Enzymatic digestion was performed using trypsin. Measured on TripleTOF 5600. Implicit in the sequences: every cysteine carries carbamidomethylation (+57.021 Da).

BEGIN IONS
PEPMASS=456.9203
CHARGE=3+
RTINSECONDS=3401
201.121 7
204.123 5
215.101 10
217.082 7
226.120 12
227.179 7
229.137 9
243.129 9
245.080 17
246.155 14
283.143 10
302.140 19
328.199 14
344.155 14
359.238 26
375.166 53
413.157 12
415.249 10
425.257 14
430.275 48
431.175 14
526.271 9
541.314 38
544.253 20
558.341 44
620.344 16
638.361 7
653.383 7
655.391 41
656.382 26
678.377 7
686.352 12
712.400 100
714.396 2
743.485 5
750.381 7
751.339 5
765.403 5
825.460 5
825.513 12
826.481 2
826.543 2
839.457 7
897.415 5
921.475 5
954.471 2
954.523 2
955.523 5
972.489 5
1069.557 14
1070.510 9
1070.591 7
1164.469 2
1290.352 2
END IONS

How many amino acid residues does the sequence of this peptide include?
13 residues in total.

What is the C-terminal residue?
R, that is, arginine.

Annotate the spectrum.
246.155 = y(2); 359.238 = y(3); 430.275 = y(4); 558.341 = y(5); 655.391 = y(6); 328.199 = y(6)++; 712.400 = y(7); 954.523 = y(9); 1069.557 = y(10); 201.121 = b(2); 544.253 = b(5); 541.314 = y(5)-NH3; 638.361 = y(6)-NH3; 526.271 = y(10)-H2O++; 921.475 = b(9)-H2O; 215.101 = internal VD; 226.120 = internal PQ; 431.175 = internal SVDE

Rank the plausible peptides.
ISVDEIGPQALAR - very strong, 99%